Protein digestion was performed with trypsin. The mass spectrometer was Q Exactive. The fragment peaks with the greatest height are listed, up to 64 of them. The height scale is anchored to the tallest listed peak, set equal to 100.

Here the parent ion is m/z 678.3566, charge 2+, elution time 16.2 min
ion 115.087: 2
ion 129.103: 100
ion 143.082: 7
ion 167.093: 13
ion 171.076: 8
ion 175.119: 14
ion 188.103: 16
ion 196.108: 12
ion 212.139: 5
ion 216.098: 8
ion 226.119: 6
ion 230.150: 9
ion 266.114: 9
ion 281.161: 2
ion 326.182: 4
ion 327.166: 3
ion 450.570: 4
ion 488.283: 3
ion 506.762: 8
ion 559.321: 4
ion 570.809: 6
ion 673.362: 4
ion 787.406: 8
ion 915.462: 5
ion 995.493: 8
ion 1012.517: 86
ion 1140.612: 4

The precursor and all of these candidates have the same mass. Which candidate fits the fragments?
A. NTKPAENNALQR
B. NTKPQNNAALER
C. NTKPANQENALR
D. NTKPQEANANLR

Answer: B, NTKPQNNAALER.

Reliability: very strong, 99%
Identified fragments: 115.087: int(AA-28), 143.082: int(AA), 175.119: y1, 188.103: a2, 212.139: int(TK-18), 216.098: b2, 226.119: int(PQ), 230.150: int(TK), 326.182: b3-18, 327.166: b3-17, 488.283: y4, 506.762: y9(2+), 559.321: y5, 570.809: y10(2+), 673.362: y6, 787.406: y7, 915.462: y8, 995.493: y9-17, 1012.517: y9, 1140.612: y10